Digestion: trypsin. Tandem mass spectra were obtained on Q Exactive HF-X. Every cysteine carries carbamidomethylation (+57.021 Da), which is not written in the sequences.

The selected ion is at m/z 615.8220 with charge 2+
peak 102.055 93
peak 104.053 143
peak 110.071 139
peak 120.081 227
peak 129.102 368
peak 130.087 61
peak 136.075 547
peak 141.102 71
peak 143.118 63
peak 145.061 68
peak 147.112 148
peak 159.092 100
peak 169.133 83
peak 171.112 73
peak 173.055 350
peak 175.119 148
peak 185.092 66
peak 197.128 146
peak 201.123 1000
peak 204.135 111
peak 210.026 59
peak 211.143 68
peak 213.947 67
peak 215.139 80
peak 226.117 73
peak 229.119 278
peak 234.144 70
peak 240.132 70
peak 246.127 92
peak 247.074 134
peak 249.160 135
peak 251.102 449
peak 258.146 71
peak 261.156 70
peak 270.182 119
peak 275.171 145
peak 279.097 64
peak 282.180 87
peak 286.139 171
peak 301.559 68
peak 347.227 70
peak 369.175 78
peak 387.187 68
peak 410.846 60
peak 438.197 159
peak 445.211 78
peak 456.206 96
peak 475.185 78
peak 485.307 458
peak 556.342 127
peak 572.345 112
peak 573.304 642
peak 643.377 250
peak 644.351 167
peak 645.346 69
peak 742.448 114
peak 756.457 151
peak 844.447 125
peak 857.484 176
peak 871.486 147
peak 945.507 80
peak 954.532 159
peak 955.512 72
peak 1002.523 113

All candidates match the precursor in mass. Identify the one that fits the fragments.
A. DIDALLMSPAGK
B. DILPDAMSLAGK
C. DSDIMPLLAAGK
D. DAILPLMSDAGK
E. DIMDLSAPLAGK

The answer is DIMDLSAPLAGK, option E.

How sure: firm
Fragment assignments: imm. M 104.053 | y1-18 129.102 | y1-17 130.087 | y1 147.112 | a2 201.123 | y2 204.135 | b2 229.119 | y3-17 258.146 | y3 275.171 | internal APL 282.180 | internal DLSA 387.187 | b4 475.185 | y5 485.307 | y6 556.342 | y7 643.377 | y8 756.457 | y9 871.486 | y10 1002.523